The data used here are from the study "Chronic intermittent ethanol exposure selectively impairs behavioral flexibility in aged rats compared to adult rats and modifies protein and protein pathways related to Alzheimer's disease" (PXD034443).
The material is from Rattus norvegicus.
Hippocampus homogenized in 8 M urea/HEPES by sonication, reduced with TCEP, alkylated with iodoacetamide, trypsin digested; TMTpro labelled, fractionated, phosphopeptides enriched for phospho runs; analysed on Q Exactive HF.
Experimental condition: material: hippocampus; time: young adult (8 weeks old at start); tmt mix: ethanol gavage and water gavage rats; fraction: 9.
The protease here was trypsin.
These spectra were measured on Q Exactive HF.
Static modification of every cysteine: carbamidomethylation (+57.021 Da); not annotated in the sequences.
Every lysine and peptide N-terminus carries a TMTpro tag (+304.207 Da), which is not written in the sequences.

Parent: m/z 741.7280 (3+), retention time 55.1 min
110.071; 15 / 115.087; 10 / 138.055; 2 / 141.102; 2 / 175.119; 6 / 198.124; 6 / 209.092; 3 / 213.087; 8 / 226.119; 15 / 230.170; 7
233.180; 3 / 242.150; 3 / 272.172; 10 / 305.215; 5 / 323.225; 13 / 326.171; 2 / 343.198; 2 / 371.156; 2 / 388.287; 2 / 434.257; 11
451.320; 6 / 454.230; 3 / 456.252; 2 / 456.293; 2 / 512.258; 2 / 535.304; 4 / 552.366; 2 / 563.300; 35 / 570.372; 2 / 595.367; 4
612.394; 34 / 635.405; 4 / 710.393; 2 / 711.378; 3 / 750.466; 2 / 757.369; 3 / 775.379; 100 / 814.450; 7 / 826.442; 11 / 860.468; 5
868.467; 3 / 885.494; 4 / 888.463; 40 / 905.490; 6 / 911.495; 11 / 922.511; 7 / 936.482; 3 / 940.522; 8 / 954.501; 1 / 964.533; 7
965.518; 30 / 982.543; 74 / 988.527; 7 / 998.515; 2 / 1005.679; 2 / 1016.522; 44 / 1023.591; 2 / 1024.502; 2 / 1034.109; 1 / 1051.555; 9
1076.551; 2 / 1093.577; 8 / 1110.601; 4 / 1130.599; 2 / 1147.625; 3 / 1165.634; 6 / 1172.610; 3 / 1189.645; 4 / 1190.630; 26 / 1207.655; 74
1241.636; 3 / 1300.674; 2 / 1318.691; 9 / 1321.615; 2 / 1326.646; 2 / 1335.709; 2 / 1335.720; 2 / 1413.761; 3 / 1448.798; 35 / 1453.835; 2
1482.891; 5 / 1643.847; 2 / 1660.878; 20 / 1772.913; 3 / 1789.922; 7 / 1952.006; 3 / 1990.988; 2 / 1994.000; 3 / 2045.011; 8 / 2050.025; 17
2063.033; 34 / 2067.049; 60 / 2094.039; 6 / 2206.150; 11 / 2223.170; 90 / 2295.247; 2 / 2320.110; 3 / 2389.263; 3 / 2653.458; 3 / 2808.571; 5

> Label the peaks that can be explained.
775.379 is b4 | 2223.170 is parent | 982.543 is y9 | 1207.655 is y11 | 1016.522 is b6 | 888.463 is b5 | 1448.798 is y13 | 563.300 is b2 | 612.394 is y5 | 965.518 is y9-NH3 | 1190.630 is y11-NH3 | 1660.878 is y15 | 226.119 is int QP | 434.257 is b1 | 272.172 is y2 | 1318.691 is y12-NH3 | 1093.577 is y10-NH3 | 213.087 is int PD | 964.533 is y9-H2O | 814.450 is y7 | 1789.922 is y16 | 988.527 is a6 | 198.124 is int QP-CO | 175.119 is y1 | 305.215 is intact tag | 860.468 is a5 | 1110.601 is y10 | 1189.645 is y11-H2O | 885.494 is y8 | 595.367 is y5-NH3 | 535.304 is a2 | 454.230 is int PDLQ | 242.150 is int LQ | 757.369 is b4-H2O | 868.467 is y8-NH3 | 1241.636 is b8 | 1952.006 is b15 | 1643.847 is y15-NH3 | 1335.709 is y12 | 326.171 is int PDL | 371.156 is int PASD | 998.515 is b6-H2O | 710.393 is y6-NH3

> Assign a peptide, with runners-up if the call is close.
EEPDLQPQPASDALRPR
Certainty: 99%

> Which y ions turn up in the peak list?
y1, y2, y5, y7, y8, y9, y10, y11, y12, y13, y15 and y16.

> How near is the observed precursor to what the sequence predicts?
The expected m/z is 741.7278, making the error +0.3 ppm.

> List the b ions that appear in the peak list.
b1, b2, b4, b5, b6, b8 and b15.

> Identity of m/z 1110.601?
At m/z 1110.601: y10, corresponding to the last 10 residues (QPASDALRPR), charge 1+.